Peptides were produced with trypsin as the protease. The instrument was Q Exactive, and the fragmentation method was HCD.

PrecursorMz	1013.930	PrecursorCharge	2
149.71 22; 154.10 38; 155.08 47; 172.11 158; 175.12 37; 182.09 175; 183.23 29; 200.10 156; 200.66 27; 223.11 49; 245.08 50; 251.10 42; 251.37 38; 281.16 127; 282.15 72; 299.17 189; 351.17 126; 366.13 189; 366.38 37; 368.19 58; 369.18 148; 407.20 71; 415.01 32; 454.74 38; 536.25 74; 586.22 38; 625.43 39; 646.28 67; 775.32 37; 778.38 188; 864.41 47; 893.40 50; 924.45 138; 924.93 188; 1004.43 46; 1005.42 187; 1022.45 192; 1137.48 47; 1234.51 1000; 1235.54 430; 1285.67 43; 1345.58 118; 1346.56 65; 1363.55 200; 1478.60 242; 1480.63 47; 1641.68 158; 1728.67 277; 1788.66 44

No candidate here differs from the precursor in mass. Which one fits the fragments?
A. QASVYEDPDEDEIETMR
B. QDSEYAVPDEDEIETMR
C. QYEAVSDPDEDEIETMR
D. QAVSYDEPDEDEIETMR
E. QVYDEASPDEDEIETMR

Answer: D, QAVSYDEPDEDEIETMR. Number of matched b and y ions: 12 for A, 9 for B, 9 for C, 15 for D and 9 for E.

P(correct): 99%
Peak labels: 1234.51 y10; 1728.67 y14; 1478.60 y12; 1363.55 y11; 1022.45 y8; 366.13 SYD internal; 299.17 b3; 778.38 y6; 1005.42 b9; 182.09 b2-H2O; 172.11 a2; 1641.68 y13; 200.10 b2; 369.18 b4-NH3; 281.16 b3-H2O; 1345.58 y11-H2O; 536.25 y4; 282.15 b3-NH3; 407.20 y3; 646.28 b6-H2O; 1346.56 y11-NH3; 368.19 b4-H2O; 245.08 DE internal; 893.40 y7; 223.11 SY-CO internal; 1137.48 y9; 1004.43 y8-H2O; 251.10 SY internal; 775.32 b7-H2O; 175.12 y1